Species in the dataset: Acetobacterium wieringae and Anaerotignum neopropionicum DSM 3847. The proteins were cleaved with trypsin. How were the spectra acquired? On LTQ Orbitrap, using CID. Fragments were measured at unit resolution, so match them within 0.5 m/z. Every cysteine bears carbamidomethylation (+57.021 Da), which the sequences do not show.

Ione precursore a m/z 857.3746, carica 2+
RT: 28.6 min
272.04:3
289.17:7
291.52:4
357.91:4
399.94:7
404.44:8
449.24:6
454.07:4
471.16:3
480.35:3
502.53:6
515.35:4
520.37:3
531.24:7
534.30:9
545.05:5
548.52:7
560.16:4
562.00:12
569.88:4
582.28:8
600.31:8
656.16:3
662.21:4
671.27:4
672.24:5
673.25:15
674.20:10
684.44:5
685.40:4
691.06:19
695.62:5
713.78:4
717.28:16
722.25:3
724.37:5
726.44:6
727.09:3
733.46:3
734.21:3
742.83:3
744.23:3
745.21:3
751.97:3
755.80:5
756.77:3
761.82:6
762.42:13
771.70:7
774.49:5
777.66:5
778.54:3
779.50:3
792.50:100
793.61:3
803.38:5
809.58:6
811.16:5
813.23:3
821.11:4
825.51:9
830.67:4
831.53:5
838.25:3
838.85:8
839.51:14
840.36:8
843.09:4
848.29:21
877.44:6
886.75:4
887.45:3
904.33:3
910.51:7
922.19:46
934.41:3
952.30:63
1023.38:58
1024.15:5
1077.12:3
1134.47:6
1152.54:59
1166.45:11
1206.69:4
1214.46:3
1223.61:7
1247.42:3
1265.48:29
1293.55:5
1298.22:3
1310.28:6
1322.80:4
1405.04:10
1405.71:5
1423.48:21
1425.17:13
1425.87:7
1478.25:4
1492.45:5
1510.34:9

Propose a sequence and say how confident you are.
CGACIEACPFGSISKG
Confidence: 99%

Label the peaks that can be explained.
b3 (289.17); y6-NH3 (531.24); a5 (534.30); b5 (562.00); b6-H2O (673.25); b6 (691.06); a7 (734.21); b7-H2O (744.23); b7 (762.42); y8 (792.50); y8 M+1 (793.61); parent-H2O++ (848.29); b8-H2O (904.33); b8 (922.19); y9-H2O (934.41); y9 (952.30); y10 (1023.38); y11-H2O (1134.47); y11 (1152.54); b10 (1166.45); y12-H2O (1247.42); y12 (1265.48); b12 (1310.28); b13 (1423.48); b14-H2O (1492.45); b14 (1510.34)